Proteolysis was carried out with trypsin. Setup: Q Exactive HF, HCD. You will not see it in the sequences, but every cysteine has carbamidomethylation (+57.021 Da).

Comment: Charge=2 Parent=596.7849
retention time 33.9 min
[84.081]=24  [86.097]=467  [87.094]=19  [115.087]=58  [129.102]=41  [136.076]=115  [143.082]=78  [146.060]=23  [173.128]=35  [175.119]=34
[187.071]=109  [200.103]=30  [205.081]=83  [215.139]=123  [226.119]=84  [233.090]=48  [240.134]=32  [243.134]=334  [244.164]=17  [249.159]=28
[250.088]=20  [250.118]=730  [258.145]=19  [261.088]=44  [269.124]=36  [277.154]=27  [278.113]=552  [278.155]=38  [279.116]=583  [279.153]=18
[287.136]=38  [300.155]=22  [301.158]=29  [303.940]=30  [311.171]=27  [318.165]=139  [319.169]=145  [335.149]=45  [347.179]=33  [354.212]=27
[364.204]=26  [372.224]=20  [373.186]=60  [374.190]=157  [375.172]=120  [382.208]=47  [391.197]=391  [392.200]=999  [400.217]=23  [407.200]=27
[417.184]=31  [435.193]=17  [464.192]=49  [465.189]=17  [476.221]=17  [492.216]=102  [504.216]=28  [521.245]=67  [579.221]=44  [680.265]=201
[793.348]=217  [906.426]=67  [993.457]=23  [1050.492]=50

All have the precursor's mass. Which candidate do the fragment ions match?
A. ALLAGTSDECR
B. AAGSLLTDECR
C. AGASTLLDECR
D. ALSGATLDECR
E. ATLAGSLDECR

Final answer: B, AAGSLLTDECR. Match counts for b and y ions: 4 for A, 13 for B, 8 for C, 6 for D and 4 for E.

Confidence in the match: 99%
Ion assignments: 175.119 y1+, 335.149 y2+, 464.192 y3+, 579.221 y4+, 680.265 y5+, 793.348 y6+, 906.426 y7+, 993.457 y8+, 1050.492 y9+, 143.082 b2+, 200.103 b3+, 287.136 b4+, 400.217 b5+, 269.124 b4-H2O+, 382.208 b5-H2O+, 115.087 a2+, 372.224 a5+, 240.134 internal-GSL-H2O, 258.145 internal-GSL, 86.097 immonium L/I